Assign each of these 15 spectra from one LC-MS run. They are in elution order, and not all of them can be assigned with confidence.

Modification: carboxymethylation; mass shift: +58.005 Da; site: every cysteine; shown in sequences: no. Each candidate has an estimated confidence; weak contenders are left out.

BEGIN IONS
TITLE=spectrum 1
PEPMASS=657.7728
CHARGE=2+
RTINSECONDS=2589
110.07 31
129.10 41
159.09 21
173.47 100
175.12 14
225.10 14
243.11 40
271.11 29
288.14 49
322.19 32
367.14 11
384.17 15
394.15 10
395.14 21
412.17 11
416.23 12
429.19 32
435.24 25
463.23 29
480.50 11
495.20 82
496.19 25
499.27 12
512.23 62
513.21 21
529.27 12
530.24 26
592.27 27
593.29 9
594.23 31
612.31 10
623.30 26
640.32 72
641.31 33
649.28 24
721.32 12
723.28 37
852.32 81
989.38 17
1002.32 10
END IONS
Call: [-17.0265]-QTIHEEGCNSR, probability 99%
Matched peaks: imm(H) 110.07 | y1 175.12 | a4 435.24 | b4 463.23 | y8++ 495.20 | b5 592.27 | y5 594.23 | b6 721.32 | y6 723.28 | y7 852.32 | y8 989.38

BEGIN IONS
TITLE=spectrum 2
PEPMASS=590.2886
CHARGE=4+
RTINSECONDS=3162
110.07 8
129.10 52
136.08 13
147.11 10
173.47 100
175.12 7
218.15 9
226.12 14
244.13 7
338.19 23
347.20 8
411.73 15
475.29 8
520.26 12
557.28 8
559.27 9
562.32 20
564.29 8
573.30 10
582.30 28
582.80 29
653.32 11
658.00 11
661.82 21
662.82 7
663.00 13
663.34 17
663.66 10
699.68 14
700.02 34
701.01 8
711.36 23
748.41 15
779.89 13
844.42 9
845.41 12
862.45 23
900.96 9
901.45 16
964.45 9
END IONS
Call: DKQWLEHVQQEDEHQRPR, probability 99%
Matched peaks: imm(H) 110.07 | y1 175.12 | b2-H2O 226.12 | b2 244.13 | y5++ 347.20 | y6++ 411.73 | y12+++ 520.26 | internal QWLE 557.28 | b9++ 582.80 | y10-NH3++ 653.32 | y10++ 661.82 | y15+++ 663.00 | y15+++ 13C 663.34 | b11++ 711.36 | y12++ 779.89 | y13++ 844.42 | y14++ 900.96 | y14++ 13C 901.45

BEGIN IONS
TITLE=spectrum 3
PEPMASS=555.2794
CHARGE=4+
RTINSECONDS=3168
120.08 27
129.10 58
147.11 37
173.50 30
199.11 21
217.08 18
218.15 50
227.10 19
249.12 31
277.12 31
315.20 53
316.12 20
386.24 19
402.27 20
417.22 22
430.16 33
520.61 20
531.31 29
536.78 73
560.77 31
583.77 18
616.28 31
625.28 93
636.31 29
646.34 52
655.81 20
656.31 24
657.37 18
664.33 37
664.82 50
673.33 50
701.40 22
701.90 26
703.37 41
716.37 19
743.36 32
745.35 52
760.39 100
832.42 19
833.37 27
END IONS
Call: RKELSQNTDESGLNDEAIAK, probability 90%
Matched peaks: y1-H2O 129.10 | y1 147.11 | y2 218.15 | internal DEA 316.12 | y4 402.27 | internal NDEA 430.16 | y5 531.31 | b9++ 536.78 | y6 646.34 | b12-H2O++ 664.33 | b12-NH3++ 664.82 | b12++ 673.33 | y7-NH3 743.36 | y7 760.39

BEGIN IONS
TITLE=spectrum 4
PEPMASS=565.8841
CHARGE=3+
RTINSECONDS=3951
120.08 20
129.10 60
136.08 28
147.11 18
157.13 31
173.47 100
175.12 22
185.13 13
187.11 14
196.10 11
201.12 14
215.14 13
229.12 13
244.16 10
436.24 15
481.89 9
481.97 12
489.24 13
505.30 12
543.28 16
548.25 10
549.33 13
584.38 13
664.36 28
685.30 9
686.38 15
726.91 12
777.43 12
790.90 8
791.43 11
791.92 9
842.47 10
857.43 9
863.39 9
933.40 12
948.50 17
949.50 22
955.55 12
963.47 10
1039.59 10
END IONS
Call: CGFCHVGEEENEAR, probability 60%
Matched peaks: imm(F) 120.08 | y1 175.12 | y4 489.24 | y8 933.40

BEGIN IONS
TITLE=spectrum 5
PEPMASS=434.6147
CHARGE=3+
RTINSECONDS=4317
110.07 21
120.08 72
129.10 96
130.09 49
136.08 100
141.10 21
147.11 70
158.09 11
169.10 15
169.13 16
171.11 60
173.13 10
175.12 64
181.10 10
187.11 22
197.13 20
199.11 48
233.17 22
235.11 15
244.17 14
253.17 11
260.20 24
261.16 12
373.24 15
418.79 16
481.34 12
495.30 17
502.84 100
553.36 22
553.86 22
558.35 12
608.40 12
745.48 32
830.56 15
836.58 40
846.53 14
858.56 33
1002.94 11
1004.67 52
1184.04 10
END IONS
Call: VPTPAPRPLLLK, probability 90%
Matched peaks: y1-H2O 129.10 | y1-NH3 130.09 | y1 147.11 | a2 169.13 | b2 197.13 | y2 260.20 | y7++ 418.79 | y9++ 502.84 | y10++ 553.36 | y10++ 13C 553.86 | y7 836.58 | y9 1004.67

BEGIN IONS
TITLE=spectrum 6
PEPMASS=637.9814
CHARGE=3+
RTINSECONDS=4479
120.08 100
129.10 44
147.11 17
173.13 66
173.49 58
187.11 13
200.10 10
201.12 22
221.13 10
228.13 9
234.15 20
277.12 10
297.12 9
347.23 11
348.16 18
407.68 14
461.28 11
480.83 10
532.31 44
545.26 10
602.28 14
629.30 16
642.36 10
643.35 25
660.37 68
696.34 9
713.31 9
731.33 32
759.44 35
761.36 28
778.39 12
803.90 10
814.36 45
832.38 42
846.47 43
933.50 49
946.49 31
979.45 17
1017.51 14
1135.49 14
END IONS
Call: KDTEAGETFSSVQANLSK, probability 99%
Matched peaks: imm(F) 120.08 | y1-H2O 129.10 | y1 147.11 | internal LS-CO 173.13 | internal SV 187.11 | internal QA 200.10 | internal LS 201.12 | internal VQ 228.13 | y2 234.15 | y3 347.23 | b8-H2O++ 407.68 | y4 461.28 | y5 532.31 | b5 545.26 | b6 602.28 | y6-H2O 642.36 | y6-NH3 643.35 | y6 660.37 | b7-H2O 713.31 | b7 731.33 | y7 759.44 | b8-H2O 814.36 | b8 832.38 | y8 846.47 | y9 933.50 | b9 979.45 | b11-H2O 1135.49

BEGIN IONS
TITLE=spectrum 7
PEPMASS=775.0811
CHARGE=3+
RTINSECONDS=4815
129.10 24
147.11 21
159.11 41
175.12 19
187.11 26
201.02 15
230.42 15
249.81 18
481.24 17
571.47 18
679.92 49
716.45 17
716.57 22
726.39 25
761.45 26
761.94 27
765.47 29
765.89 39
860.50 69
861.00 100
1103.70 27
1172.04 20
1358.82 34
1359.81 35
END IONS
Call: SVSSENPTYPSAPLKPVTVPPR, probability 90%
Matched peaks: a2 159.11 | y1 175.12 | b2 187.11 | y13++ 679.92 | y14++ 761.45 | y7 765.47 | y16++ 860.50 | y16++ 13C 861.00 | y10 1103.70 | y13 1358.82

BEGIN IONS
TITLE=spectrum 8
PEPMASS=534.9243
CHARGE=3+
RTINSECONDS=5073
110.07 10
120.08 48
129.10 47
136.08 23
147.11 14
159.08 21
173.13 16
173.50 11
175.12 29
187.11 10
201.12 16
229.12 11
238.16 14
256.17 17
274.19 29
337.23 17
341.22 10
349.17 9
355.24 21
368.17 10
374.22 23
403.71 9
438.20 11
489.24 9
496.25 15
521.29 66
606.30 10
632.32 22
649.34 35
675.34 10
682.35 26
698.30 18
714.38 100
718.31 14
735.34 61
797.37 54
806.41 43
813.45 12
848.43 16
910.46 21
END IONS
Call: HCSLQAVPEEIYR, probability 90%
Matched peaks: imm(H) 110.07 | imm(Y) 136.08 | y1 175.12 | y6++ 403.71 | y12+++ 489.24 | b6 698.30 | b7 797.37 | y6 806.41
Apparently also in the isolation window: ASLDSVFSDK, 2+, precursor 534.76. Ions: y1 147.11 | b2 159.08 | y3 349.17 | y4 496.25 | y6 682.35 | y8 910.46

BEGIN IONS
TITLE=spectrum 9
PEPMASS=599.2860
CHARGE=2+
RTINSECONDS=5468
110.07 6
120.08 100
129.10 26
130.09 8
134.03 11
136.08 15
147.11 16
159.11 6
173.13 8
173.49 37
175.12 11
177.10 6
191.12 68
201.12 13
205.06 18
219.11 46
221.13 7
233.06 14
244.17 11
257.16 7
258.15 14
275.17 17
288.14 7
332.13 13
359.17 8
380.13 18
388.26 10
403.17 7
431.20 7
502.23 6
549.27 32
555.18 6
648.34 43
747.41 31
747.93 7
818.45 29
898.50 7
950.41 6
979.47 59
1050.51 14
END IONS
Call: FACAVVCIQK, probability 99%
Matched peaks: imm(F) 120.08 | y1-H2O 129.10 | y1-NH3 130.09 | y1 147.11 | a2 191.12 | internal AC-CO 205.06 | b2 219.11 | internal AC 233.06 | y2-H2O 257.16 | y2-NH3 258.15 | y2 275.17 | internal CAV 332.13 | b3 380.13 | y3 388.26 | internal CIQ 403.17 | internal CAVV 431.20 | internal VCIQ 502.23 | y4 549.27 | y5 648.34 | y6 747.41 | y7 818.45 | y8 979.47 | y9 1050.51

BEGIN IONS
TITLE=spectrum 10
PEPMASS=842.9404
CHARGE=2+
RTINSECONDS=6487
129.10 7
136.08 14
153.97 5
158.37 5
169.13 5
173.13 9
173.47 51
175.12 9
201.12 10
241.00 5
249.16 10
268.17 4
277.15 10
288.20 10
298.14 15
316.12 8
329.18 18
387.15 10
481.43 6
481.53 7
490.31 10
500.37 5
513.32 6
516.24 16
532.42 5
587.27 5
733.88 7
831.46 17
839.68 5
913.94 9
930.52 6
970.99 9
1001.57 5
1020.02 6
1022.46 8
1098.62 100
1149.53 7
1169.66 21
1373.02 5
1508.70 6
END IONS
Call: SLEGEAAALRQQQAGR, probability 90%
Matched peaks: a2 173.13 | y1 175.12 | b2 201.12 | internal EGE 316.12 | internal EGEA 387.15 | b5 516.24 | b6 587.27 | y14-H2O++ 733.88 | y10 1098.62 | y11 1169.66

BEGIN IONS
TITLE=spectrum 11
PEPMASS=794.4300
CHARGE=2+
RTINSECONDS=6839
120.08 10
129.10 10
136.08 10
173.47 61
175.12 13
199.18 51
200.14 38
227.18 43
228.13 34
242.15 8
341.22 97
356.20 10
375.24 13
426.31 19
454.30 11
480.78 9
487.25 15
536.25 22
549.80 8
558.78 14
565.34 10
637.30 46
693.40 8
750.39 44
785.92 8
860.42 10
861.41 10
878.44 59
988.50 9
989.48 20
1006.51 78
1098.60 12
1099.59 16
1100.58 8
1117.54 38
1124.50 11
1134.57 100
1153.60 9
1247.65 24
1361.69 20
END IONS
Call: LLNIQQQLTCSLR, probability 99%
Matched peaks: y1 175.12 | a2 199.18 | internal LN-CO 200.14 | b2 227.18 | internal LN 228.13 | internal IQ 242.15 | b3 341.22 | y3 375.24 | a4 426.31 | b4 454.30 | y4 536.25 | y9-H2O++ 558.78 | b5-NH3 565.34 | y5 637.30 | b6-NH3 693.40 | y6 750.39 | prec-NH3++ 785.92 | y7-NH3 861.41 | y7 878.44 | y8-H2O 988.50 | y8-NH3 989.48 | y8 1006.51 | y9-NH3 1117.54 | y9 1134.57 | y10 1247.65 | y11 1361.69

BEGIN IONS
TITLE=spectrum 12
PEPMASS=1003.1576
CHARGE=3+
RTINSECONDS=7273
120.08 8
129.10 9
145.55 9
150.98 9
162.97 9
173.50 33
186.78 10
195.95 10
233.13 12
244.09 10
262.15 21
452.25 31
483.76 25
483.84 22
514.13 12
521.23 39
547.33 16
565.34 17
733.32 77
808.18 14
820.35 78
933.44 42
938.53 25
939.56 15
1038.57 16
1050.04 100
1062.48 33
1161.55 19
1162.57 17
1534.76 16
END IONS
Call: ADGSGYGSTLPPEKLPYLVELSPDGSDSR, probability 90%
Matched peaks: b3 244.09 | y2 262.15 | internal PPEK 452.25 | y5 521.23 | internal PPEKL 565.34 | y7 733.32 | y8 820.35 | y9 933.44 | y19++ 1050.04 | y10 1062.48 | y11 1161.55 | y14 1534.76

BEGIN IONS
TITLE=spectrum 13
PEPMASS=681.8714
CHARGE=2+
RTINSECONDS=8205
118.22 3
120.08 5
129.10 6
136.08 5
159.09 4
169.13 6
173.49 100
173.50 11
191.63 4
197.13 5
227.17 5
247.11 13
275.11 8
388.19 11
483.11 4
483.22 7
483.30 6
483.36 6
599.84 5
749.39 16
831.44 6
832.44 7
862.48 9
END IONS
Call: CILLIPDIYNK, probability 90%
Matched peaks: y1-H2O 129.10 | imm(Y) 136.08 | a2 247.11 | b2 275.11 | b3 388.19 | y6 749.39 | y7 862.48

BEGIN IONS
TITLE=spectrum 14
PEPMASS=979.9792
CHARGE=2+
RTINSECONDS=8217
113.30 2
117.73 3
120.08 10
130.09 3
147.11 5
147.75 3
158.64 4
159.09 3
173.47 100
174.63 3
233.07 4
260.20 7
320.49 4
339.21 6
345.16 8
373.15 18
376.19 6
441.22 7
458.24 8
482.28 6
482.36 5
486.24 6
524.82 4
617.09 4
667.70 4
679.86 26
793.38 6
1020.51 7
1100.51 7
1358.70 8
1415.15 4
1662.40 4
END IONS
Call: [-17.0265]-QNFIDPLQNLCEKDLK, probability 90%
Matched peaks: imm(F) 120.08 | y1-NH3 130.09 | y1 147.11 | y2 260.20 | internal PLQ 339.21 | a3 345.16 | b3 373.15 | internal FID 376.19 | a4 458.24 | b4 486.24 | y11++ 679.86 | y6 793.38 | y8 1020.51 | y11 1358.70

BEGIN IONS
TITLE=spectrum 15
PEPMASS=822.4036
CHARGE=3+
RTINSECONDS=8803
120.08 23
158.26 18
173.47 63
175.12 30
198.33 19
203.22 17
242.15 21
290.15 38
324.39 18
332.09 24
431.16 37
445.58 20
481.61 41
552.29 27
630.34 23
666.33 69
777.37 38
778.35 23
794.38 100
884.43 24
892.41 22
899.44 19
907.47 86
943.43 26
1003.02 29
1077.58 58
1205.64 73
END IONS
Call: SCTVLNVEGDALGAGLLQNYVDR, probability 90%
Matched peaks: y1 175.12 | internal LQ 242.15 | y2 290.15 | b3-H2O 332.09 | b4-H2O 431.16 | y5 666.33 | y6 794.38 | y7 907.47 | b9-H2O 943.43 | y9 1077.58 | y11 1205.64

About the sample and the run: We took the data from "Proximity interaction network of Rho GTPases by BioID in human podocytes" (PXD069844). The origin of the sample is Homo sapiens. Experimental condition: material: immortalized podocytes, streptavidin pulldown; treatment: BioID bait Cdc42; genotype: wild type. Protein cleavage by trypsin. MS/MS acquired on Orbitrap Fusion.